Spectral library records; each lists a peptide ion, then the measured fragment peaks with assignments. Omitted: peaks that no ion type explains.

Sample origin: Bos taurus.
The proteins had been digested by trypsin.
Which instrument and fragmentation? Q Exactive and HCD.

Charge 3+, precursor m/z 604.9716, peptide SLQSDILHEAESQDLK
147.113	179	y1
173.129	999	a2
199.180	83	internal-IL-28
201.123	246	b2
216.098	50	internal-QS
227.175	42	internal-IL
260.197	201	y2
316.150	45	internal-SDI
331.125	62	internal-QSD
399.189	54	b4-17
528.751	122	y9^2+
585.295	78	y10^2+
590.311	68	y5
641.834	47	y11^2+
699.353	63	y12^2+
742.865	232	y13^2+
790.392	120	y7
797.889	130	y14-18^2+
798.385	431	y14-17^2+
806.895	179	y14^2+
919.437	143	y8
1056.495	163	y9
1169.579	54	y10
Certainty: firm, 99%